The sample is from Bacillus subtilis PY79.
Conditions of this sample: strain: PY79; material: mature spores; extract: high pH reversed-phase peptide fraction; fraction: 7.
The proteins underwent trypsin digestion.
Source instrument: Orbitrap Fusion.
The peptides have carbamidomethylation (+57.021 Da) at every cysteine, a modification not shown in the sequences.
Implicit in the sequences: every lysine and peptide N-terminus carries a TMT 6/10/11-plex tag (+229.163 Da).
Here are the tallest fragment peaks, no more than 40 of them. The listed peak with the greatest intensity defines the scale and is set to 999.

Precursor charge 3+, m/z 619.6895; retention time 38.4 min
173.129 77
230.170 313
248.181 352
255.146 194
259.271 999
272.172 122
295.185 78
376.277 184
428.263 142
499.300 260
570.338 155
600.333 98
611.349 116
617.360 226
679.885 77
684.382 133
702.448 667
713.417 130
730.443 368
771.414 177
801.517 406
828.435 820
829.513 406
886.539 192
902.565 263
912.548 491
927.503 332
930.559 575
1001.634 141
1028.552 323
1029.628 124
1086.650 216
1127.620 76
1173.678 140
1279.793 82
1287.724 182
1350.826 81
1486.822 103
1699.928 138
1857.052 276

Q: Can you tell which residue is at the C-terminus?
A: Arginine (R)

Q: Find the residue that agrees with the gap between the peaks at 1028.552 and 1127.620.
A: The match is valine (V): gap 99.068, residue mass 99.068.

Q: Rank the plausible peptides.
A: RSGSIVTVGSNAAGVPR - 99%

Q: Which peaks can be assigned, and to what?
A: 230.17 [tag ion], 255.15 [y2-NH3], 272.17 [y2], 428.26 [y4], 499.30 [y5], 570.34 [y6], 600.33 [b4-NH3], 617.36 [b4], 679.89 [b12++], 684.38 [y7], 702.45 [a5], 713.42 [b5-NH3], 730.44 [b5], 771.41 [y8], 801.52 [a6], 828.44 [y9], 829.51 [b6], 902.57 [a7], 912.55 [b7-H2O], 927.50 [y10], 930.56 [b7], 1001.63 [a8], 1028.55 [y11], 1029.63 [b8], 1086.65 [b9], 1127.62 [y12], 1173.68 [b10], 1287.72 [b11], 1486.82 [b14], 1857.05 [parent]

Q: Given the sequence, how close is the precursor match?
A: Expected m/z 619.6883; deviation +1.9 ppm.

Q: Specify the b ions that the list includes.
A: b4, b5, b6, b7, b8, b9, b10, b11, b12 and b14.